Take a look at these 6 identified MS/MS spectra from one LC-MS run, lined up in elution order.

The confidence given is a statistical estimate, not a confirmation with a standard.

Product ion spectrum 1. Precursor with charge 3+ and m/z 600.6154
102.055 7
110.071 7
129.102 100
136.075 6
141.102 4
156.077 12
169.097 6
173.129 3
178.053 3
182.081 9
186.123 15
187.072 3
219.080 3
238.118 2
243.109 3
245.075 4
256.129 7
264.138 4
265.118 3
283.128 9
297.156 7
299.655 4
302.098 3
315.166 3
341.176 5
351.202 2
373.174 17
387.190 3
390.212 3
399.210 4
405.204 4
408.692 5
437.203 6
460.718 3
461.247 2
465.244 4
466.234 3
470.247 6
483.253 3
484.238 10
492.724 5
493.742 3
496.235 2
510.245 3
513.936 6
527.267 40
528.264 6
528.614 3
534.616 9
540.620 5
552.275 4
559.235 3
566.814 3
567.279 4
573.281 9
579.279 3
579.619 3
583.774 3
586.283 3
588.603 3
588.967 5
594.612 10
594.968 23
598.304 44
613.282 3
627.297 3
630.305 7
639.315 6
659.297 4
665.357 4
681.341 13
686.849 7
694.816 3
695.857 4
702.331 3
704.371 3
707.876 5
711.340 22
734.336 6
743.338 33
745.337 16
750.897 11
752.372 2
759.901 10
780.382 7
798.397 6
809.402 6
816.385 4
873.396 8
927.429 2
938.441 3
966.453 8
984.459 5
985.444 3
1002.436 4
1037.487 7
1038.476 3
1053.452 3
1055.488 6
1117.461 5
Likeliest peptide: EGKPASLDEGAM(ox)AGARSH
Estimated probability: 0.99
Neutral mass: 1798.824 Da
Fragment annotation: 156.077 [y1] | 243.109 [y2] | 399.210 [y3] | 470.247 [y4] | 527.267 [y5] | 264.138 [y5^2+] | 598.304 [y6] | 299.655 [y6^2+] | 745.337 [y7] | 373.174 [y7^2+] | 816.385 [y8] | 408.692 [y8^2+] | 873.396 [y9] | 437.203 [y9^2+] | 1002.436 [y10] | 1117.461 [y11] | 559.235 [y11^2+] | 659.297 [y13^2+] | 694.816 [y14^2+] | 743.338 [y15^2+] | 187.072 [b2] | 315.166 [b3] | 483.253 [b5] | 798.397 [b8] | 927.429 [b9] | 984.459 [b10] | 1055.488 [b11] | 510.245 [y5-NH3] | 681.341 [y7-CH4SO] | 341.176 [y7-CH4SO^2+] | 809.402 [y9-CH4SO] | 405.204 [y9-CH4SO^2+] | 938.441 [y10-CH4SO] | 492.724 [y10-H2O^2+] | 627.297 [y13-CH4SO^2+] | 711.340 [y15-CH4SO^2+] | 734.336 [y15-H2O^2+] | 297.156 [b3-H2O] | 465.244 [b5-H2O] | 466.234 [b5-NH3] | 552.275 [b6-H2O] | 665.357 [b7-H2O] | 780.382 [b8-H2O] | 966.453 [b10-H2O] | 1037.487 [b11-H2O] | 1038.476 [b11-NH3] | 102.055 [a1] | 579.279 [p-CH4SO^3+] | 594.612 [p-H2O^3+] | 141.102 [PA-CO internal] | 169.097 [PA internal] | 186.123 [GK internal] | 219.080 [AM(ox) internal] | 238.118 [PAS-H2O internal] | 245.075 [DE internal] | 256.129 [PAS internal] | 302.098 [DEG internal] | 484.238 [PASLD internal] | 613.282 [PASLDE internal] | 110.071 [imm H]

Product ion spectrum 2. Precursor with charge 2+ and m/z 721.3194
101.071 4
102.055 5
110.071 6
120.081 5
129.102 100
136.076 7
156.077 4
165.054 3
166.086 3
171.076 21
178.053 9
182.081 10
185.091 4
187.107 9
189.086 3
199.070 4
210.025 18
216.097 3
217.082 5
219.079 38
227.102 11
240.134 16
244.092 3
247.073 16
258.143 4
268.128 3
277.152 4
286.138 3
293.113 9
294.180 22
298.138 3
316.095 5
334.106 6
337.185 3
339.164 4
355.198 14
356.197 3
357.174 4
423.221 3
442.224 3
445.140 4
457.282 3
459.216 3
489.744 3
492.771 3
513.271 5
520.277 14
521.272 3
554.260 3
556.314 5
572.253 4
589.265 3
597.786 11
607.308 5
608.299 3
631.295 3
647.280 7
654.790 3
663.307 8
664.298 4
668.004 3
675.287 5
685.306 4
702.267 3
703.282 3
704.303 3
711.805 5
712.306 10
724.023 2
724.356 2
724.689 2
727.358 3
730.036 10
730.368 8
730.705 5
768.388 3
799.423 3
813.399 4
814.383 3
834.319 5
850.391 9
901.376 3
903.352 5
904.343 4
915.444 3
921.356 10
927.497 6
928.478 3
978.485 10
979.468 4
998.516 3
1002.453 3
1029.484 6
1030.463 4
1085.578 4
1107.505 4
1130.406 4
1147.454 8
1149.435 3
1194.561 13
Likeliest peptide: DMSEKENSPEKF isolated at M+1
Estimated probability: 0.99
Neutral mass: 1440.624 Da (M+1 peak)
Fragment annotation: 166.086 [y1] | 294.180 [y2] | 423.221 [y3] | 520.277 [y4] | 607.308 [y5] | 850.391 [y7] | 978.485 [y8] | 489.744 [y8^2+] | 554.260 [y9^2+] | 1194.561 [y10] | 597.786 [y10^2+] | 663.307 [y11^2+] | 247.073 [b2] | 334.106 [b3] | 834.319 [b7] | 921.356 [b8] | 1147.454 [b10] | 277.152 [y2-NH3] | 589.265 [y10-NH3^2+] | 654.790 [y11-NH3^2+] | 316.095 [b3-H2O] | 445.140 [b4-H2O] | 702.267 [b6-H2O] | 903.352 [b8-H2O] | 904.343 [b8-NH3] | 219.079 [a2] | 711.805 [p-H2O^2+] | 712.306 [p-NH3^2+] | 337.185 [PEK-H2O internal] | 355.198 [PEK internal] | 459.216 [KENS internal] | 102.055 [imm E] | 120.081 [imm F]

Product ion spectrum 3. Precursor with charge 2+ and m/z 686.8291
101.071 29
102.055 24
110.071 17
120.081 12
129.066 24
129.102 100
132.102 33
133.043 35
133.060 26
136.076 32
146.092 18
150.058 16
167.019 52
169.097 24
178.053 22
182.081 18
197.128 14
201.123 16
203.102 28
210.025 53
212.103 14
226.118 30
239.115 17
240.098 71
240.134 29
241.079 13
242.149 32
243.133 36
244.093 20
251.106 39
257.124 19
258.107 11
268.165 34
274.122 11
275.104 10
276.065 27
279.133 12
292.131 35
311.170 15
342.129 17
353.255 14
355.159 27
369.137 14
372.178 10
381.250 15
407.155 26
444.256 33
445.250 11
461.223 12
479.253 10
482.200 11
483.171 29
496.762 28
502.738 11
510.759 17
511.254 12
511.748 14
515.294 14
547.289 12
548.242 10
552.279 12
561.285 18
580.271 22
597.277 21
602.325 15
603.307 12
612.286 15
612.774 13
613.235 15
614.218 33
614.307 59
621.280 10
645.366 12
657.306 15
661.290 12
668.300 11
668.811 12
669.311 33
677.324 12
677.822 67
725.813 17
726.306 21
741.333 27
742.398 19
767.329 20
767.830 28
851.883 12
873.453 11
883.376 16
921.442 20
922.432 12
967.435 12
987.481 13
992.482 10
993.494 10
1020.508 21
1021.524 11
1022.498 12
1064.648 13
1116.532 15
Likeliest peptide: QQENMKPQEQL
Estimated probability: 0.99
Neutral mass: 1371.644 Da
Fragment annotation: 132.102 [y1] | 614.307 [y5] | 742.398 [y6] | 873.453 [y7] | 987.481 [y8] | 1116.532 [y9] | 257.124 [b2] | 621.280 [b10^2+] | 242.149 [y2-H2O] | 243.133 [y2-NH3] | 372.178 [y3-NH3] | 597.277 [y5-NH3] | 239.115 [b2-H2O] | 240.098 [b2-NH3] | 369.137 [b3-NH3] | 482.200 [b4-H2O] | 613.235 [b5-H2O] | 614.218 [b5-NH3] | 741.333 [b6-H2O] | 967.435 [b8-NH3] | 548.242 [b9-H2O^2+] | 612.286 [b10-H2O^2+] | 612.774 [b10-NH3^2+] | 101.071 [a1] | 677.822 [p-H2O^2+] | 355.159 [PQE internal] | 102.055 [imm E]

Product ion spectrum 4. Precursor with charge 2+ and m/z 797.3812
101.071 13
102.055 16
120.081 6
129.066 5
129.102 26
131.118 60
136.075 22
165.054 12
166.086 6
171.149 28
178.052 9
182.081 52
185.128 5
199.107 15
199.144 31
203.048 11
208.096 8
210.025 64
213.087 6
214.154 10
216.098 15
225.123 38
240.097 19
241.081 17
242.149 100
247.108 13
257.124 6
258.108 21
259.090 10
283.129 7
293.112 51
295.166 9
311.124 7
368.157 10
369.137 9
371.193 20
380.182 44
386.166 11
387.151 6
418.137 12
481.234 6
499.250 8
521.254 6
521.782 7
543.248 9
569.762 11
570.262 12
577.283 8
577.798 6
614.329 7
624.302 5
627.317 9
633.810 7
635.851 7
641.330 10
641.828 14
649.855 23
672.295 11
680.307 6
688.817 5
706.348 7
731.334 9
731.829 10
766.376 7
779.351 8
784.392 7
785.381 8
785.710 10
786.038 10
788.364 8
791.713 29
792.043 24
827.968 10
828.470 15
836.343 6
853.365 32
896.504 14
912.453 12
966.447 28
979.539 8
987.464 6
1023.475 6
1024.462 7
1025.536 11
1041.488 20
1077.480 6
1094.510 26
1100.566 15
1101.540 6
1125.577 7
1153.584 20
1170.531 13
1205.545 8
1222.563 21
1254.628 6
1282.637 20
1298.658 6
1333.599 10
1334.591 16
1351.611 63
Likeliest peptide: LQEQQLREQEEY isolated at M+1
Estimated probability: 0.99
Neutral mass: 1592.748 Da (M+1 peak)
Fragment annotation: 182.081 [y1] | 311.124 [y2] | 853.365 [y6] | 966.447 [y7] | 1094.510 [y8] | 1222.563 [y9] | 1351.611 [y10] | 242.149 [b2] | 371.193 [b3] | 499.250 [b4] | 896.504 [b7] | 1025.536 [b8] | 1153.584 [b9] | 1282.637 [b10] | 641.828 [b10^2+] | 706.348 [b11^2+] | 293.112 [y2-H2O] | 836.343 [y6-NH3] | 1077.480 [y8-NH3] | 1205.545 [y9-NH3] | 1333.599 [y10-H2O] | 1334.591 [y10-NH3] | 731.334 [y11-H2O^2+] | 731.829 [y11-NH3^2+] | 225.123 [b2-NH3] | 214.154 [a2] | 788.364 [p-NH3^2+] | 240.097 [QE-H2O internal] | 241.081 [EE-H2O internal] | 257.124 [QQ internal] | 258.108 [QE internal] | 259.090 [EE internal] | 368.157 [QEQ-H2O internal] | 386.166 [QEQ internal] | 387.151 [EQE internal] | 543.248 [REQE internal] | 101.071 [imm Q] | 102.055 [imm E] | 136.075 [imm Y]

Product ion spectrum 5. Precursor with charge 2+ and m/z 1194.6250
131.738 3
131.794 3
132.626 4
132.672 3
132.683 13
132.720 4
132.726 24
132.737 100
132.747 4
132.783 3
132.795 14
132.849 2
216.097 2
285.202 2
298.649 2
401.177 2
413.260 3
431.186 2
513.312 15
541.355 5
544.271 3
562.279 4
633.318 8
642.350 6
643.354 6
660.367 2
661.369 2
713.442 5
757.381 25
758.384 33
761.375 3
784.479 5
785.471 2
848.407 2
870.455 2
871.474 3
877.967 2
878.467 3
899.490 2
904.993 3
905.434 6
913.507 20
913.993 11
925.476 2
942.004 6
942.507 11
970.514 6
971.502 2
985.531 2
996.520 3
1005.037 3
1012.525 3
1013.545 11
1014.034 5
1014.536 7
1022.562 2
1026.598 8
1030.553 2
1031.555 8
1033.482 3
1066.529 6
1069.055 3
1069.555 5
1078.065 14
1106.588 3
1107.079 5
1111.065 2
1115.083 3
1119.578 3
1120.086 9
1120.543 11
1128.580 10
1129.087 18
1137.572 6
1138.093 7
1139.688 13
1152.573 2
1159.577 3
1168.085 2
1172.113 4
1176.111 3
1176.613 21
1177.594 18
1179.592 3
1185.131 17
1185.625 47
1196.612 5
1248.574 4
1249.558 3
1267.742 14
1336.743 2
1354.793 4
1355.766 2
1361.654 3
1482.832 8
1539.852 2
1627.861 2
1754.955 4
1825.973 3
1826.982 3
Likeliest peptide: KQRKTAAELLQSQGSQAGGSQTL isolated at M+1
Estimated probability: 0.90
Neutral mass: 2387.235 Da (M+1 peak)
Fragment annotation: 562.279 [y6] | 633.318 [y7] | 761.375 [y8] | 848.407 [y9] | 905.434 [y10] | 1033.482 [y11] | 1248.574 [y13] | 1361.654 [y14] | 413.260 [b3] | 541.355 [b4] | 713.442 [b6] | 784.479 [b7] | 913.507 [b8] | 1026.598 [b9] | 1139.688 [b10] | 1267.742 [b11] | 1354.793 [b12] | 1482.832 [b13] | 1539.852 [b14] | 1754.955 [b16] | 877.967 [b16^2+] | 1825.973 [b17] | 942.004 [b18^2+] | 970.514 [b19^2+] | 1014.034 [b20^2+] | 1078.065 [b21^2+] | 1128.580 [b22^2+] | 544.271 [y6-H2O] | 904.993 [b17-NH3^2+] | 1005.037 [b20-H2O^2+] | 1069.055 [b21-H2O^2+] | 1069.555 [b21-NH3^2+] | 1119.578 [b22-H2O^2+] | 1120.086 [b22-NH3^2+] | 1185.131 [p-H2O^2+] | 1185.625 [p-NH3^2+] | 401.177 [QSQG internal] | 878.467 [b16^2+ isotope] | 942.507 [b18^2+ isotope] | 1014.536 [b20^2+ isotope] | 1129.087 [b22^2+ isotope] | 1826.982 [b17 isotope]

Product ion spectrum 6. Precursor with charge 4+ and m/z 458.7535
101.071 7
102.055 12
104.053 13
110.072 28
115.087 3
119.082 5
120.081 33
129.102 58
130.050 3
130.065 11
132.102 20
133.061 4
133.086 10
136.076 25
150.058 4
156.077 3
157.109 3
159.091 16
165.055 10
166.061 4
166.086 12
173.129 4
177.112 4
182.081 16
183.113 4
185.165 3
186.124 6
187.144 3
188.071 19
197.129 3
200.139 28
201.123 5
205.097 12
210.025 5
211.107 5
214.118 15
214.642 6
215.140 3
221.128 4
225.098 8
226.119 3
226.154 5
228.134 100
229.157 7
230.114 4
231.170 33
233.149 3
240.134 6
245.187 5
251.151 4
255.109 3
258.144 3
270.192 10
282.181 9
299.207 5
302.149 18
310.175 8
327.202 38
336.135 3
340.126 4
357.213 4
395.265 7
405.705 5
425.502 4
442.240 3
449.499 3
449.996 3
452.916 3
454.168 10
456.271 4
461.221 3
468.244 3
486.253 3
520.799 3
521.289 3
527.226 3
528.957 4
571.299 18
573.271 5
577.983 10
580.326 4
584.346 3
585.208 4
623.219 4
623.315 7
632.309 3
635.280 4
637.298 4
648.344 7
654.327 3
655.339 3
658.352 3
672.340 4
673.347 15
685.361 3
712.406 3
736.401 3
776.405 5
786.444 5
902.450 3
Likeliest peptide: RIWDTTQKEHLLKY isolated at M+1
Estimated probability: 0.90
Neutral mass: 1830.985 Da (M+1 peak)
Fragment annotation: 182.081 [y1] | 310.175 [y2] | 580.326 [y9^2+] | 270.192 [b2] | 456.271 [b3] | 571.299 [b4] | 672.340 [b5] | 520.799 [y8-H2O^2+] | 521.289 [y8-NH3^2+] | 101.071 [imm Q] | 102.055 [imm E] | 110.072 [imm H] | 136.076 [imm Y] | 159.091 [imm W] | 673.347 [b5 isotope]

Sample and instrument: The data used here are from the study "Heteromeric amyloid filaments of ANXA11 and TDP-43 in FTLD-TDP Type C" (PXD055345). The sample was taken from Homo sapiens. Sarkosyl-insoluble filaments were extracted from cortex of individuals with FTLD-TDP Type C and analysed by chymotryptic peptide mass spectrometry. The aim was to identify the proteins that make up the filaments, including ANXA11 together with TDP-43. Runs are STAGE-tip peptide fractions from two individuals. Recorded for this sample: material: prefrontal cortex, sarkosyl-insoluble filament extract; clinical group: FTLD-TDP type C; extract: sarkosyl-insoluble, chymotrypsin digest; fraction: 1. Protease for the digest: chymotrypsin. The measurements used Q Exactive Plus as the mass spectrometer and HCD for fragmentation.